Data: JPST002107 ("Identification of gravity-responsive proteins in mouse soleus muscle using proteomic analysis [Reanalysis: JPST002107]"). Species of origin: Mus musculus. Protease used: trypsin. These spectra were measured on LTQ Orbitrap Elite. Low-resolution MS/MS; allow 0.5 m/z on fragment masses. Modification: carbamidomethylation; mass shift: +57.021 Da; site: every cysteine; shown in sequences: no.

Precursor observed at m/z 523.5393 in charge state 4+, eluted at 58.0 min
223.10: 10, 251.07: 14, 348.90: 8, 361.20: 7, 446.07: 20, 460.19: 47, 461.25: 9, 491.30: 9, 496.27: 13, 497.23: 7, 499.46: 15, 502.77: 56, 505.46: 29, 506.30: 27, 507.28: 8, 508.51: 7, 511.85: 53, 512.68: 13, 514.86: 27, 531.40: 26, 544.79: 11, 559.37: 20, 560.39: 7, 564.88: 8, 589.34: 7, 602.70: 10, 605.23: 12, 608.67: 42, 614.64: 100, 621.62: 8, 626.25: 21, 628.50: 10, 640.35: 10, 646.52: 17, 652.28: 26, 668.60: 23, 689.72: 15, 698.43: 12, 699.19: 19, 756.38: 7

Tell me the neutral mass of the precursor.
Result 2090.128 Da; calc: (m/z − 1.00728) × 4.

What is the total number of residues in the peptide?
Peptide length = 19 residues.

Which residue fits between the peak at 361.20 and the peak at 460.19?
Gap 98.99: valine (V), residue mass 99.07.

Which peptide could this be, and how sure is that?
HIGISFTPKEVGEHVVSVR (99%)

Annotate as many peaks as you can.
a2 at 223.10; b2 at 251.07; y6^2 at 348.90; y3 at 361.20; y12^3 at 446.07; y4 at 460.19; y4 M+1 at 461.25; y9^2 or b9^2 at 491.30; b14^3 at 511.85; b15^3 at 544.79; y5 at 559.37; y5 M+1 at 560.39; b11^2 at 605.23; y17^3 at 614.64; y18^3 at 652.28; y12^2 at 668.60; b13^2 at 698.43; b7 at 756.38

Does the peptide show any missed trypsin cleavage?
Cleavage was missed after K9, for a total of 1.